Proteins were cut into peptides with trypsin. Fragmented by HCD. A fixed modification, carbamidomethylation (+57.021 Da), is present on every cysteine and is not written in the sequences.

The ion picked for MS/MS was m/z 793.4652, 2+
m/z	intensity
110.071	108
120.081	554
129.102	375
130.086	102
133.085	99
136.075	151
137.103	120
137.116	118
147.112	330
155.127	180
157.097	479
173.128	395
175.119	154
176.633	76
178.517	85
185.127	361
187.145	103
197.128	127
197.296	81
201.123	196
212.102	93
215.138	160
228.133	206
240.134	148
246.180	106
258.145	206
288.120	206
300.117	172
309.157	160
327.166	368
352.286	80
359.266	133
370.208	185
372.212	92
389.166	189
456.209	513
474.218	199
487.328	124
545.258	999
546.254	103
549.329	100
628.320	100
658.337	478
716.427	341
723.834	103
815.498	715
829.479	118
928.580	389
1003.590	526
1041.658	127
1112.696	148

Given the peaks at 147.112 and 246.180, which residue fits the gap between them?
Subtraction gives 99.068, which matches the residue mass of valine (V) (99.068).

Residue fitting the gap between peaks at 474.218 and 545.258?
The difference is 71.040, which corresponds to alanine (A), residue mass 71.037.

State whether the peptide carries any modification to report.
Yes. On the peptide: carbamylation on the N-terminus.

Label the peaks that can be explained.
545.258 -> b5, 815.498 -> y7, 456.209 -> b4-H2O, 157.097 -> b1, 658.337 -> b6, 173.128 -> internal-VT-CO, 928.580 -> y8, 129.102 -> a1, 327.166 -> b3-H2O, 185.127 -> internal-AL, 716.427 -> y6, 147.112 -> y1, 258.145 -> b2, 288.120 -> internal-SEA, 474.218 -> b4, 201.123 -> internal-VT, 389.166 -> internal-TSEA, 370.208 -> internal-QQL, 240.134 -> b2-H2O, 1112.696 -> y10, 359.266 -> y3, 1041.658 -> y9, 487.328 -> y4, 246.180 -> y2, 130.086 -> y1-NH3

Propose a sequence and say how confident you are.
[+43.0058]-ITSEALLVTQQLVK
Confidence in the match: 99%

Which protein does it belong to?
Cullin-associated NEDD8-dissociated protein 1 (CAND1, Q86VP6), residues 535 to 548.